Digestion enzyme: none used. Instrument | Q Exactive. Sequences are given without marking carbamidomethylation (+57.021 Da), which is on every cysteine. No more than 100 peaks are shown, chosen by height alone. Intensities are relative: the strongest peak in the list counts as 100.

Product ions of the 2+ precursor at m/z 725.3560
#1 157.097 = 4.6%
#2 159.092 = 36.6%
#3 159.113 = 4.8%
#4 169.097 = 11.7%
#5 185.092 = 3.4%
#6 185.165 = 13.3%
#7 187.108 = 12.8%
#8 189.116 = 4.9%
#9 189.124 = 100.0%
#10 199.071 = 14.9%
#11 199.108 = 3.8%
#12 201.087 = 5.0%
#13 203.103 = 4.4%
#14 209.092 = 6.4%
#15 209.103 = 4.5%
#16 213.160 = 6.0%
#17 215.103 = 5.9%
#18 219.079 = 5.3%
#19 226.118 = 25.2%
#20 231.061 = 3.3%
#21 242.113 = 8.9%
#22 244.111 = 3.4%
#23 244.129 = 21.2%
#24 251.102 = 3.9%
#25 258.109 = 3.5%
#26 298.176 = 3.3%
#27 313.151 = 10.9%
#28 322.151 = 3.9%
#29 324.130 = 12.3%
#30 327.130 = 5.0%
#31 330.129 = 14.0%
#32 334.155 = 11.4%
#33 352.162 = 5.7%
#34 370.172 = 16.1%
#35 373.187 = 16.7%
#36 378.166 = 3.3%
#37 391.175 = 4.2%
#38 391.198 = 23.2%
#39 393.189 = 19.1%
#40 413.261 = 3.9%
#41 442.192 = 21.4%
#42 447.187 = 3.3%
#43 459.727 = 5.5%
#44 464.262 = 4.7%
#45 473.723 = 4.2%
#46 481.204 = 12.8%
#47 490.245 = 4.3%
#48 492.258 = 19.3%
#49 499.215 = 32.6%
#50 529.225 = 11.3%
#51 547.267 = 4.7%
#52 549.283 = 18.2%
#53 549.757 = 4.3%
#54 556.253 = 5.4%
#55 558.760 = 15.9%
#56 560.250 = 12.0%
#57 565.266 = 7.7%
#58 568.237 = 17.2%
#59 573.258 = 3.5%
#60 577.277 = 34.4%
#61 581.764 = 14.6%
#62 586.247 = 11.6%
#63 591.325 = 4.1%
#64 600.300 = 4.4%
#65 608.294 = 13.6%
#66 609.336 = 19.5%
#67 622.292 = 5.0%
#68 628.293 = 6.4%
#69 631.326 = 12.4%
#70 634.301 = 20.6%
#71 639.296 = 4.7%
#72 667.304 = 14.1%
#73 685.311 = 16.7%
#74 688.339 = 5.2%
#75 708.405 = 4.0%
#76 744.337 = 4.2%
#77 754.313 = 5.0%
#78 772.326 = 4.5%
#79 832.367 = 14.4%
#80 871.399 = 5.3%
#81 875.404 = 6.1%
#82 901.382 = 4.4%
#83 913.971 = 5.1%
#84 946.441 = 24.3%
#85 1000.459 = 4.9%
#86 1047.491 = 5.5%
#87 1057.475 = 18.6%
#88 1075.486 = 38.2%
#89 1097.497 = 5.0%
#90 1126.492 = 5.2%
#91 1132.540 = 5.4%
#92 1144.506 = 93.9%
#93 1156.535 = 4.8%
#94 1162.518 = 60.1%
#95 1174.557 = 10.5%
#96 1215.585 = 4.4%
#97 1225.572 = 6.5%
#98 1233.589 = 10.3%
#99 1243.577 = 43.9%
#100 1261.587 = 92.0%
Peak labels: 189.124 is y2, 244.129 is b2, 391.198 is b3, 577.277 is b4, 634.301 is b5, 875.404 is b8, 946.441 is b9, 473.723 is b9++, 1075.486 is b10, 1162.518 is b11, 581.764 is b11++, 1261.587 is b12, 226.118 is b2-H2O, 373.187 is b3-H2O, 560.250 is b4-NH3, 1057.475 is b10-H2O, 1144.506 is b11-H2O, 1243.577 is b12-H2O, 622.292 is b12-H2O++, 549.283 is a4, 1047.491 is a10, 1233.589 is a12, 157.097 is int(PS-CO), 159.113 is int(SV-CO), 169.097 is int(SV-H2O), 185.092 is int(PS), 185.165 is int(VI-CO), 187.108 is int(SV), 201.087 is int(AE), 213.160 is int(VI), 242.113 is int(GPS), 244.111 is int(WG), 258.109 is int(GAE), 313.151 is int(PSGA), 334.155 is int(FW), 391.175 is int(FWG), 442.192 is int(PSGAE), 529.225 is int(PSGAES), 159.092 is Imm-W
Assignment: DKFWGPSGAESVIG
ID confidence: very high, 99%
Modifications: none
Molecular formula: C66H96N16O21
Monoisotopic mass: 1448.6936 Da
Precursor mass error: +2.7 ppm
Share of listed intensity explained: 64%
Backbone bonds with an ion: 9 of 13
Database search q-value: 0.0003
Residues the ladder does not order: D1-K2, P6-G8, I13-G14